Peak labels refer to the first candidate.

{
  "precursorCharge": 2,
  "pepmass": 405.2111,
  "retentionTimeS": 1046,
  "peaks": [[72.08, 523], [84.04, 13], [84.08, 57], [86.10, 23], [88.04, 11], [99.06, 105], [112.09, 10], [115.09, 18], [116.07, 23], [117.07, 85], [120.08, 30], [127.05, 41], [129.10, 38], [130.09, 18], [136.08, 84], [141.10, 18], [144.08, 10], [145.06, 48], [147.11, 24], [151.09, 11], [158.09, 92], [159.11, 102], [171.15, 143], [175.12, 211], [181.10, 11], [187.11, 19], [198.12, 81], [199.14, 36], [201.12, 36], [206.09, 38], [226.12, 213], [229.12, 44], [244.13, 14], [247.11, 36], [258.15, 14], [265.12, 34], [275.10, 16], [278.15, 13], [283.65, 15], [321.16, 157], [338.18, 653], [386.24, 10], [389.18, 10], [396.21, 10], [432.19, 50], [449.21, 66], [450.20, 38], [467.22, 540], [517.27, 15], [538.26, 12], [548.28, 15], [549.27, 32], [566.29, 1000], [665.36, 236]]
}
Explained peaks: 175.12 [y1 +R] | 338.18 [y2 +Y] | 467.22 [y3 +E] | 566.29 [y4 +V] | 283.65 [y4^2] | 665.36 [y5 +V] | 145.06 [b2 +GS] | 244.13 [b3 +V] | 158.09 [y1-17] | 321.16 [y2-17] | 449.21 [y3-18] | 450.20 [y3-17] | 548.28 [y4-18] | 549.27 [y4-17] | 127.05 [b2-18] | 226.12 [b3-18] | 117.07 [a2] | 396.21 [precursor-18^2] | 159.11 [SV-28 internal] | 171.15 [VV-28 internal] | 187.11 [SV internal] | 199.14 [VV internal] | 201.12 [VE-28 internal] | 229.12 [VE internal] | 72.08 [imm V] | 84.04 [imm E-18] | 112.09 [imm R-17] | 136.08 [imm Y]
Candidate peptides: {"GSVVEYR": "confident, 99%"}
Mods: none
Formula: C35H56N10O12
Calculated monoisotopic mass: 808.4079 Da
Explained intensity: 86%
Species: Pisum sativum
Precursor neutral mass: 808.408 Da
Residues the ladder does not order: G1-S2

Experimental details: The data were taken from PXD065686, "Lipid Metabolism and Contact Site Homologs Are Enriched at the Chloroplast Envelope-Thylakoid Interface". The sample was prepared from Lathyrus oleraceus. Conditions of this sample: material: chloroplast membrane fraction; extract: sucrose gradient membrane fraction, in-gel tryptic digest. The digesting enzyme was trypsin. The data come from Orbitrap Eclipse.